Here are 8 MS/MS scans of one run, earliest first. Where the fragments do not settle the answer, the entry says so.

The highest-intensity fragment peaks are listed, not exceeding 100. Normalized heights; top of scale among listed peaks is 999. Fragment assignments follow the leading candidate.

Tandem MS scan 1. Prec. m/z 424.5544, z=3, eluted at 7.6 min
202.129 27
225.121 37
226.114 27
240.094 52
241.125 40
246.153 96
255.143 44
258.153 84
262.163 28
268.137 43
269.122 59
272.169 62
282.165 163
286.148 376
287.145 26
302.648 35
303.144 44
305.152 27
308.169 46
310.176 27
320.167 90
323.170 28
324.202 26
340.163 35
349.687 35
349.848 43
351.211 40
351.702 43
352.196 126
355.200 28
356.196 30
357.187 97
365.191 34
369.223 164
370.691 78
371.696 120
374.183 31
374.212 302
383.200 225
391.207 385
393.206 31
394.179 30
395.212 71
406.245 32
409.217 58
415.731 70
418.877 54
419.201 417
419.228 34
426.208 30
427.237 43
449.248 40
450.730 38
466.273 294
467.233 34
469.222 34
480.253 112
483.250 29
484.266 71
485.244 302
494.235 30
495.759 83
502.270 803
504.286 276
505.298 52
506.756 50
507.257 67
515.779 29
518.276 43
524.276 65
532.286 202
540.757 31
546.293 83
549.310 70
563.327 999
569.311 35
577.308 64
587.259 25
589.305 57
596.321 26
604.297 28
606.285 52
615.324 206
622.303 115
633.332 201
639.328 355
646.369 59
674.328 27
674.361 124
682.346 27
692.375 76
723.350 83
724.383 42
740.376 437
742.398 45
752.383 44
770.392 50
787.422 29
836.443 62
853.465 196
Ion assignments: 225.121 = b2 | 246.153 = y2 | 308.169 = b6-H2O^2 | 320.167 = y5^2 | 349.848 = y9^3 | 352.196 = internal HLT | 357.187 = y3-NH3 | 370.691 = y6^2 | 374.212 = y3 | 391.207 = a4 | 394.179 = internal HQQ | 409.217 = internal GHLT | 418.877 = prec-NH3^3 | 419.201 = b4 | 427.237 = y7^2 | 480.253 = internal LTHQ | 485.244 = y4-NH3 | 495.759 = y8^2 | 502.270 = y4 | 504.286 = a5 | 524.276 = y9^2 | 532.286 = b5 | 540.757 = b10-NH3^2 | 615.324 = b6-H2O | 622.303 = y5-NH3 | 633.332 = b6 | 639.328 = y5 | 723.350 = y6-NH3 | 740.376 = y6 | 742.398 = a7 | 752.383 = b7-H2O | 770.392 = b7 | 836.443 = y7-NH3 | 853.465 = y7
First choice: [Glu->pyro-Glu]-ELGHLTHQQAR (medium, 75%)

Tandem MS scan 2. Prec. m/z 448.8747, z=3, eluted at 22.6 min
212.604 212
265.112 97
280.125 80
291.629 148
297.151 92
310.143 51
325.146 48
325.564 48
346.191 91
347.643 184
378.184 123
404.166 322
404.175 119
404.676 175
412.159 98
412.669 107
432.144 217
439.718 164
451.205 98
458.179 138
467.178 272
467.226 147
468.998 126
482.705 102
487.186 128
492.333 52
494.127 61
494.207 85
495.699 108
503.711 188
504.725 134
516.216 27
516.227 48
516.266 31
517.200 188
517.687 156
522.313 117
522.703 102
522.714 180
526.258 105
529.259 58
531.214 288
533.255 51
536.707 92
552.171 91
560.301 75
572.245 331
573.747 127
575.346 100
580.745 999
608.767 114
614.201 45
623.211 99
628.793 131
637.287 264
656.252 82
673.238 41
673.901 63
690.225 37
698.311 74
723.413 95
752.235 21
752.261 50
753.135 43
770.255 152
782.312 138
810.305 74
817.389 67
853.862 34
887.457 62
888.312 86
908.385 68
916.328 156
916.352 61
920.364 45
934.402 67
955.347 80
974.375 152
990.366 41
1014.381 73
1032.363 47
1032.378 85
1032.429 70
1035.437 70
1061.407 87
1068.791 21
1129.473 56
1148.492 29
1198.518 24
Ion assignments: 458.179 = y7-H2O^2 | 467.178 = y7^2 | 487.186 = y8-NH3^2 | 495.699 = y8^2 | 522.703 = y9-NH3^2 | 531.214 = y9^2 | 572.245 = y10-NH3^2 | 580.745 = y10^2 | 637.287 = y11^2 | 916.328 = y7-NH3 | 990.366 = y8 | 1035.437 = b10 | 1061.407 = y9 | 1198.518 = b11
First choice: AIVAGDQNVEYK plus a calcium ion in place of two protons (+37.947 Da), site not determined (fairly high, 90%)

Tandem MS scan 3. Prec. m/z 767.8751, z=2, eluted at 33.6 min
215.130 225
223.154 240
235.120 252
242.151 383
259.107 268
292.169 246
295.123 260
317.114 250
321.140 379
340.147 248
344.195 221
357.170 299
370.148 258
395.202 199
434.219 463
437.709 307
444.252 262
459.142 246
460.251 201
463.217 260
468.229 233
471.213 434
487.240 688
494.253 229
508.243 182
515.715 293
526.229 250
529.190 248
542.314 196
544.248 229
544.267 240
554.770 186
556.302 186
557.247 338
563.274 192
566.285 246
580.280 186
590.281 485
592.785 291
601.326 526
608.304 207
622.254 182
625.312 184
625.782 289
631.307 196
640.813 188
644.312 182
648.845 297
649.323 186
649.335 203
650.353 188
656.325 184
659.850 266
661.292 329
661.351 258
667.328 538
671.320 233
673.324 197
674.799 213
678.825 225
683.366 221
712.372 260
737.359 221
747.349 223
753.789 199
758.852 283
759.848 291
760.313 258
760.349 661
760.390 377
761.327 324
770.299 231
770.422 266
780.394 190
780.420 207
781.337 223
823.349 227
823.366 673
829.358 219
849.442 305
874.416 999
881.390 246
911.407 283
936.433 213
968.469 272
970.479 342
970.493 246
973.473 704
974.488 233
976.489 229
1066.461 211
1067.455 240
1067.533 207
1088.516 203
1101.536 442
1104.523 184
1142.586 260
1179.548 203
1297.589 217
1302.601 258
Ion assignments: 321.140 = y3 | 434.219 = y4 | 437.709 = b8^2 | 487.240 = b9^2 | 544.267 = y5-H2O | 649.335 = b12-H2O^2 | 661.351 = y6 | 761.327 = b7 | 874.416 = b8 | 973.473 = b9 | 1101.536 = b10
First choice: KAC[Carbamidomethyl]NDATLVQITSN (very low, 35%)

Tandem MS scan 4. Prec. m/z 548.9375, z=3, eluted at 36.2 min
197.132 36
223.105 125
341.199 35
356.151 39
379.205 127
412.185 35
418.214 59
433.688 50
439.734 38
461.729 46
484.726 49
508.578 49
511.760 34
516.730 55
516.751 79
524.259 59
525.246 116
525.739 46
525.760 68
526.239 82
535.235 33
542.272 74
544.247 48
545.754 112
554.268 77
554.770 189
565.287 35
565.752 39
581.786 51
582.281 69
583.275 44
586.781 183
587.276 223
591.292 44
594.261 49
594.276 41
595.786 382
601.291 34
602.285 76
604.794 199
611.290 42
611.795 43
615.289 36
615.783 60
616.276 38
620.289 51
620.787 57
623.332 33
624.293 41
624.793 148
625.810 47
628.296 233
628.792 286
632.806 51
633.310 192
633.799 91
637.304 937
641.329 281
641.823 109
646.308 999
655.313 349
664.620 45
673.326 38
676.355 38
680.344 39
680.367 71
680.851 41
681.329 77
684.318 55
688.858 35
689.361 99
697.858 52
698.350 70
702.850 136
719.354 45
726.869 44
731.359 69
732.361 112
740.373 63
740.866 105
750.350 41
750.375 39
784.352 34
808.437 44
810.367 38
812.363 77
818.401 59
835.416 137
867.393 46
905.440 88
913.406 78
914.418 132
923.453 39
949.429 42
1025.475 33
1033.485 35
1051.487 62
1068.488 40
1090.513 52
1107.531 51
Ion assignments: 223.105 = y2 | 379.205 = b3 | 418.214 = b7^2 | 461.729 = b8^2 | 516.751 = b9-H2O^2 | 524.259 = b4-H2O | 525.246 = b4-NH3 | 525.760 = b9^2 | 542.272 = b4 | 545.754 = b10-NH3^2 | 554.268 = b10^2 | 595.786 = b11-H2O^2 | 604.794 = b11^2 | 623.332 = b5-H2O | 624.793 = y12-H2O^2 | 633.799 = y12^2 | 641.329 = b5 | 646.308 = b12-H2O^2 | 655.313 = b12^2 | 680.344 = b6-H2O | 681.329 = b6-NH3 | 698.350 = b6 | 702.850 = b13-H2O^2 | 731.359 = b14-H2O^2 | 740.373 = b14^2 | 750.375 = y14-NH3^2 | 818.401 = b7-NH3 | 835.416 = b7 | 905.440 = b8-NH3 | 1033.485 = b9-NH3 | 1090.513 = b10-NH3 | 1107.531 = b10
First choice: QLHYVGHSQGTTIGF (high, 99%)
Calculated monoisotopic mass: 1643.8056 Da | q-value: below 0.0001 | Termini: one end was not made by the enzyme

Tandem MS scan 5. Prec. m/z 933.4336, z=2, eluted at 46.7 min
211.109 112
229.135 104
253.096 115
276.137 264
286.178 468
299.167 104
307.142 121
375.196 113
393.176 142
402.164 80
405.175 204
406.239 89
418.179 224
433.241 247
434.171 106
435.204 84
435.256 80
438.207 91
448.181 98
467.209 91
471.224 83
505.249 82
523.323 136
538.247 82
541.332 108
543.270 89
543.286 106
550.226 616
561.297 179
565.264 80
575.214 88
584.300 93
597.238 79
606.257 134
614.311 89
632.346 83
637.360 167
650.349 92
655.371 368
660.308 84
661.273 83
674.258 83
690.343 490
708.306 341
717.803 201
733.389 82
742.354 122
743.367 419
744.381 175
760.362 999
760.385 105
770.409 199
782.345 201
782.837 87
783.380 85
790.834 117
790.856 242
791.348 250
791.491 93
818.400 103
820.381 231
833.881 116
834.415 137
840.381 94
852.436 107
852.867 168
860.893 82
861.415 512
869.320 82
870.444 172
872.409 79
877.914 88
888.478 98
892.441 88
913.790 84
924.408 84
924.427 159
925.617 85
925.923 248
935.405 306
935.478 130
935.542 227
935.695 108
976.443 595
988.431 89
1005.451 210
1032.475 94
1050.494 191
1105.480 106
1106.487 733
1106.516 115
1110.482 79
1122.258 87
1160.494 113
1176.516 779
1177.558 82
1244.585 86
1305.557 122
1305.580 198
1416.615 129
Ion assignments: 286.178 = b3 | 307.142 = y2 | 405.175 = internal FQE | 418.179 = y3-NH3 | 433.241 = b4 | 435.204 = y3 | 543.286 = b5-H2O | 550.226 = y4 | 561.297 = b5 | 690.343 = b6 | 708.306 = y12-H2O^2 | 742.354 = y6-H2O | 743.367 = b7-H2O | 760.362 = y6 | 782.345 = y13-NH3^2 | 790.856 = y13^2 | 840.381 = y14^2 | 861.415 = y7 | 872.409 = b8-H2O | 924.427 = prec-H2O^2 | 976.443 = y8 | 988.431 = b9-NH3 | 1005.451 = b9 | 1105.480 = y9 | 1106.487 = b10 | 1176.516 = y10 | 1305.557 = y11 | 1416.615 = y12-NH3
First choice: SVVFQEAEDTPLDQC[Carbamidomethyl]K (high, 99%)
Calculated monoisotopic mass: 1864.8513 Da | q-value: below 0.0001 | Termini: one end was not made by the enzyme

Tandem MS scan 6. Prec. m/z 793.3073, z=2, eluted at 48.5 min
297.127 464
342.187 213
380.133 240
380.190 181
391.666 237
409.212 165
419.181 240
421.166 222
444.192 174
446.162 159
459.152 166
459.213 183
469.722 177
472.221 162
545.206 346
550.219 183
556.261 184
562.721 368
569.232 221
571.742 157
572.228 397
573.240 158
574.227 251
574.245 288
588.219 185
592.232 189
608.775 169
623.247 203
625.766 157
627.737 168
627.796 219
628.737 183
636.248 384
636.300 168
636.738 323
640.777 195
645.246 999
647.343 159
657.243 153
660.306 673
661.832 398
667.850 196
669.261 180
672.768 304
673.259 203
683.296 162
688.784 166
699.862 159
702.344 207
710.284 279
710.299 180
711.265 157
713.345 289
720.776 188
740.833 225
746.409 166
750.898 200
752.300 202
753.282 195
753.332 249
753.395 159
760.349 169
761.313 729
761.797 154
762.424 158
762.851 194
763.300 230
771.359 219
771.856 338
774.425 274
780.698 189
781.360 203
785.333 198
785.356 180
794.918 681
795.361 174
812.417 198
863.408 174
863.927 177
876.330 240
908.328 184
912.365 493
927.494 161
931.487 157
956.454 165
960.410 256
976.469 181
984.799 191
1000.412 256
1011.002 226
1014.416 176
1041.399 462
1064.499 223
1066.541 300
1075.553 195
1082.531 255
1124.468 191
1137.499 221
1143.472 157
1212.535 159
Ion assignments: 297.127 = y2 | 380.133 = internal TM[Oxidation]M | 444.192 = b4 | 545.206 = y4 | 562.721 = b10-H2O^2 | 571.742 = b10^2 | 573.240 = b5 | 636.248 = b11-H2O^2 | 636.738 = b11-NH3^2 | 645.246 = b11^2 | 710.299 = b6 | 761.313 = prec-CH4SO^2 | 876.330 = y7 | 912.365 = b8 | 1041.399 = b9 | 1124.468 = b10-H2O
First choice: PSQMEHAMETM[Oxidation]MF (fairly high, 95%)
Calculated monoisotopic mass: 1584.6081 Da | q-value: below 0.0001 | Termini: one end was not made by the enzyme

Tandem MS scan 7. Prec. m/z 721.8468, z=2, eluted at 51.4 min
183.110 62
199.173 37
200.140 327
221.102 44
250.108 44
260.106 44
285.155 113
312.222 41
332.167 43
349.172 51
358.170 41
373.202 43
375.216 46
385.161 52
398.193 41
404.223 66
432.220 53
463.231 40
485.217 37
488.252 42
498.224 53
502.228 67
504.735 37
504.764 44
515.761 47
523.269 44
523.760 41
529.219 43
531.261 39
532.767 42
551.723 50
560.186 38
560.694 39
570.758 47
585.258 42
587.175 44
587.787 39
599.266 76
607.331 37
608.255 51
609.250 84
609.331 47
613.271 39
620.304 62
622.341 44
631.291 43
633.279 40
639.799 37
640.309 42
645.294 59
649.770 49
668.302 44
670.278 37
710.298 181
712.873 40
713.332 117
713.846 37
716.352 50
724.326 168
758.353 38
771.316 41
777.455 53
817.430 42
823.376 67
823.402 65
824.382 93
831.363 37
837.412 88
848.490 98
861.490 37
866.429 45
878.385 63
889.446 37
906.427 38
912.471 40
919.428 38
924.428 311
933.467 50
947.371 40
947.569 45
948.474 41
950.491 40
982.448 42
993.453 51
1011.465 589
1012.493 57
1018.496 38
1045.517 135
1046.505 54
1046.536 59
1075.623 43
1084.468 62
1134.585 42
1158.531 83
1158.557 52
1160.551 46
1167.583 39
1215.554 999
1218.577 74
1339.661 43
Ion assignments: 200.140 = a2 | 285.155 = b3 | 349.172 = y3 | 432.220 = b4 | 502.228 = b5-NH3 | 570.758 = y10-H2O^2 | 599.266 = y11-H2O^2 | 609.250 = y5 | 620.304 = b6 | 710.298 = y6 | 713.332 = prec-NH3^2 | 716.352 = b7-NH3 | 823.376 = y7 | 906.427 = y8-H2O | 924.428 = y8 | 993.453 = y9-H2O | 1011.465 = y9 | 1158.531 = y10 | 1215.554 = y11
First choice: NIGFSTLTMESDK (high, 99%)
Calculated monoisotopic mass: 1441.6759 Da | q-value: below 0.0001 | Termini: one end was not made by the enzyme

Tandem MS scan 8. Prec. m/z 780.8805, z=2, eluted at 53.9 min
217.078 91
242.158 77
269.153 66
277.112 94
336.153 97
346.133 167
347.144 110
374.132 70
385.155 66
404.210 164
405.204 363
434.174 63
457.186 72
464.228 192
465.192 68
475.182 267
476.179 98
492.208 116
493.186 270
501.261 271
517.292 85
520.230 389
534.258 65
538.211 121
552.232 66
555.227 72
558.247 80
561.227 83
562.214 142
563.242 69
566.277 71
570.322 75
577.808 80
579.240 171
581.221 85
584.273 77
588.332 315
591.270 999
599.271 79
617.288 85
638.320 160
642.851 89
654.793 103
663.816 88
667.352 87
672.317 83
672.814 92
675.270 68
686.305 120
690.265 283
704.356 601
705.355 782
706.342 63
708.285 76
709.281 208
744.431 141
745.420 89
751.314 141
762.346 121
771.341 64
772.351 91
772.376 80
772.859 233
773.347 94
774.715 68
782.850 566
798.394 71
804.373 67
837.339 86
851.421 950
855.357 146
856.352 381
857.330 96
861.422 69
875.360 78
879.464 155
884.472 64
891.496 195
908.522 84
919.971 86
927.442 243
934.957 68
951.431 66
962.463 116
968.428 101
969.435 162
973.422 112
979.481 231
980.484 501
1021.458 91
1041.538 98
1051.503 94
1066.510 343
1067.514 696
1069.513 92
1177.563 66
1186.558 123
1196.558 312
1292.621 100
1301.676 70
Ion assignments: 269.153 = b2 | 404.210 = y3 | 517.292 = y4 | 538.211 = b5-NH3 | 570.322 = y5-H2O | 588.332 = y5 | 744.431 = y7 | 772.376 = prec-NH3^2 | 856.352 = b8-H2O | 857.330 = b8-NH3 | 891.496 = y8 | 973.422 = b9 | 1177.563 = y11 | 1292.621 = y12
First choice: [Delta:H(2)C(2)]-IEDGNDFGVAIQEK (very low, 35%)

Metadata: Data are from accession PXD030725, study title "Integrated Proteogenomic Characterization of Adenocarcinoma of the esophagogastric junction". Sampled organism(s): Homo sapiens. Proteomic and phosphoproteomic profiling of esophagogastric junction adenocarcinoma tumors and paired normal adjacent tissues from patients. The design supports tumor versus normal adjacent tissue comparisons and comparison of proteomic subtypes among tumors. Proteins were cut into peptides with trypsin. The peptides were measured on autoflex.